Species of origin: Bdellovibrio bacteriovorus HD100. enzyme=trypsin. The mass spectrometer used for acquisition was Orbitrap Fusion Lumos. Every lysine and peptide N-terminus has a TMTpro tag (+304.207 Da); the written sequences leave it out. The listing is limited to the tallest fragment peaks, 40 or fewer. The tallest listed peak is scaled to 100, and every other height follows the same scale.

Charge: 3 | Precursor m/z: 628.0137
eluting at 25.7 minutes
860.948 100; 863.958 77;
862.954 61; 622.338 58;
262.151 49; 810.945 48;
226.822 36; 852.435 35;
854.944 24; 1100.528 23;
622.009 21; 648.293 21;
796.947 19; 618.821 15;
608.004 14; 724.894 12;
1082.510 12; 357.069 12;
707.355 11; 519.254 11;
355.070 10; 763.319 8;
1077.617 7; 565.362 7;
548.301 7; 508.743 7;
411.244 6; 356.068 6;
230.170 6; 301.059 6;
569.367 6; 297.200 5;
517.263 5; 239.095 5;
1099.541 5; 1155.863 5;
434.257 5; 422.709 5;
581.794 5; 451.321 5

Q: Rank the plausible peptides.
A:
1. EKPRDEQESR (high)

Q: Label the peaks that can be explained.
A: 622.34 parent-NH3³⁺ | 262.15 y2 | 810.95 b8²⁺ | 622.01 parent-H2O³⁺ | 648.29 y5 | 724.89 y9²⁺ | 519.25 y4 | 763.32 y6 | 508.74 y8²⁺ | 434.26 b1

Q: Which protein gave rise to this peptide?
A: YbbR-like domain-containing protein (Bd1930, Q6MLS5), residues 131 to 140.

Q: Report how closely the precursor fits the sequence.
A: m/z calculated: 628.0140. Resulting error: -0.5 ppm.